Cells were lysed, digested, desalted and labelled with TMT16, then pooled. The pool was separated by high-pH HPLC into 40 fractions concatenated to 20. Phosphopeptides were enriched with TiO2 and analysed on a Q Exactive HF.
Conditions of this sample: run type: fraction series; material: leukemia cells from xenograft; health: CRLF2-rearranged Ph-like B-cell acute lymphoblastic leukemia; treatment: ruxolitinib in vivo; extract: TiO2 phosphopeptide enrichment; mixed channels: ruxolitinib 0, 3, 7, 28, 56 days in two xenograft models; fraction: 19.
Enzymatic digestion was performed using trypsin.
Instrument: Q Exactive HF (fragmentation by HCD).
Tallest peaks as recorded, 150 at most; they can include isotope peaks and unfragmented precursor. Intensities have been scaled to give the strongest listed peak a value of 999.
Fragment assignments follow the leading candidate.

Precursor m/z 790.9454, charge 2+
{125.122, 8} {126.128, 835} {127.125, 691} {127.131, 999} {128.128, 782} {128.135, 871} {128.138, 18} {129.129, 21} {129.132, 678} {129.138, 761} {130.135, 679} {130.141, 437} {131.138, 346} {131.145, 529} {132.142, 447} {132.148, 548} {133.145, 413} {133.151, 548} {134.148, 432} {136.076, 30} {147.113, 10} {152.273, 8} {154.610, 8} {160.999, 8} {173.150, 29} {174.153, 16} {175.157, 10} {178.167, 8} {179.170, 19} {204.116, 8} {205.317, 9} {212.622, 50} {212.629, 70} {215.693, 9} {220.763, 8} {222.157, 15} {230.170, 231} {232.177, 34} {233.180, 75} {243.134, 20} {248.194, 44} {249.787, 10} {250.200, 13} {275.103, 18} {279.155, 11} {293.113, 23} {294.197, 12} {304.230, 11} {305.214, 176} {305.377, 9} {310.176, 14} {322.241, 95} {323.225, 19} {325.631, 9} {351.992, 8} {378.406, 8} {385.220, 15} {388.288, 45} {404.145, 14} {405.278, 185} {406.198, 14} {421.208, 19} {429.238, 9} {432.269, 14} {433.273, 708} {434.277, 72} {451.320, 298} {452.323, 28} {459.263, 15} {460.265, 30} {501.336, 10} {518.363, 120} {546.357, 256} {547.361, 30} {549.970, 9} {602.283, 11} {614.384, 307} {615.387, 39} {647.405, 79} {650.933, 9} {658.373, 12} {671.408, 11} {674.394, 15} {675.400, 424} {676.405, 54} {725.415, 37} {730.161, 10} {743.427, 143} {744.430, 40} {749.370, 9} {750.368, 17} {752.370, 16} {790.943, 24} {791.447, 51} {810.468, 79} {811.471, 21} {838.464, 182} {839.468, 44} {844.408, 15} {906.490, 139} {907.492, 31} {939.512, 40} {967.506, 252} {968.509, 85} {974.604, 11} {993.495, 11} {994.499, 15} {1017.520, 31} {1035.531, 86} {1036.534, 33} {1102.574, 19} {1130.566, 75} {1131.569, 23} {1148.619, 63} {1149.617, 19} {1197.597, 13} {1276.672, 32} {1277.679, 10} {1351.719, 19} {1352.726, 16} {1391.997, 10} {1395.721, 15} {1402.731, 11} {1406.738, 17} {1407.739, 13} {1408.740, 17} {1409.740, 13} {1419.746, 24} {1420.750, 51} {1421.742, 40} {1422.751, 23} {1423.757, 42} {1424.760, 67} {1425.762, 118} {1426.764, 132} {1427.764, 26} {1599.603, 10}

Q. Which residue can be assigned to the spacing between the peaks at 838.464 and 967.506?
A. A gap of 129.042 fits glutamate (E), residue mass 129.043.

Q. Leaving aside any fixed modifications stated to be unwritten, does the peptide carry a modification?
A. Yes, the peptide is modified: a TMTpro tag on the N-terminus and a TMTpro tag on K7.

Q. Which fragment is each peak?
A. 126.128: reporter, 127.125: reporter, 127.131: reporter, 128.128: reporter, 128.135: reporter, 128.138: reporter, 129.129: reporter, 129.132: reporter, 129.138: reporter, 130.135: reporter, 130.141: reporter, 131.138: reporter, 131.145: reporter, 132.142: reporter, 132.148: reporter, 133.145: reporter, 133.151: reporter, 134.148: reporter, 136.076: imm Y, 243.134: int IE, 275.103: int EY-H2O, 293.113: int EY, 305.214: tag ion, 405.278: a1, 406.198: int IEY, 433.273: b1, 434.277: b1 13C, 451.320: y1, 452.323: y1 13C, 518.363: a2, 546.357: b2, 547.361: b2 13C, 614.384: y2, 615.387: y2 13C, 647.405: a3, 658.373: b3-NH3, 675.400: b3, 676.405: b3 13C, 725.415: y3-H2O, 743.427: y3, 744.430: y3 13C, 790.943: p++, 810.468: a4, 811.471: a4 13C, 838.464: b4, 839.468: b4 13C, 906.490: y4, 907.492: y4 13C, 939.512: a5, 967.506: b5, 968.509: b5 13C, 1017.520: y5-H2O, 1035.531: y5, 1036.534: y5 13C, 1102.574: a6, 1130.566: b6, 1131.569: b6 13C, 1148.619: y6, 1149.617: y6 13C

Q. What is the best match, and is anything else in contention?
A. (tmtpro)-QIEYEYK(tmtpro) [99%]

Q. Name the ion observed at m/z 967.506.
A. Assignment for m/z 967.506: b5, i.e. the first 5 residues (QIEYE), charge 1+.

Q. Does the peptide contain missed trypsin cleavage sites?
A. Count: 0.

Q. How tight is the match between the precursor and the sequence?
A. The theoretical value, m/z 790.9444, yields a relative error of +1.2 ppm.

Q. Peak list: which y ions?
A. y1, y2, y3, y4, y5 and y6.